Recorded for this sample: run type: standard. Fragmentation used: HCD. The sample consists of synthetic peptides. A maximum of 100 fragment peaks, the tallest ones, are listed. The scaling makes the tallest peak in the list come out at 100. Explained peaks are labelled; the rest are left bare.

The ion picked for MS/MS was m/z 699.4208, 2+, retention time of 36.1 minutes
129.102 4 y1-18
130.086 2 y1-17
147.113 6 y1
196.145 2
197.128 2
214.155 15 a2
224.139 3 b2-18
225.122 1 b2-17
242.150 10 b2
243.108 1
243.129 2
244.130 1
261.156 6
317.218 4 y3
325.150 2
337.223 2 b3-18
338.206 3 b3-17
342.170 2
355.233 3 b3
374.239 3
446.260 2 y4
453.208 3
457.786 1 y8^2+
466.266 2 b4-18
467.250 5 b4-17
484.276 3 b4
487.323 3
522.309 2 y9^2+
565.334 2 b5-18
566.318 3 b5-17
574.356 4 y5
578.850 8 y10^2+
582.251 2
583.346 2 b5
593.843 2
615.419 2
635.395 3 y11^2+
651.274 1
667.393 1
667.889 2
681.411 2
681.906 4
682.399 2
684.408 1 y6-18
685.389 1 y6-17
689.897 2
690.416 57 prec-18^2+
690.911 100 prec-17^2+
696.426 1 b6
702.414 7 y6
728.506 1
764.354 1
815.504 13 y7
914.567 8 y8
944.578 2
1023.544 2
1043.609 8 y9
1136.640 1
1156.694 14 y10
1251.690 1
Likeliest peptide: QILEVIQKEGLK
Confidence: 0.99
Modifications: none; Elemental formula: C63H112N16O19; Cleavages seen: 10 of 11; Order taken from the database: G10-L11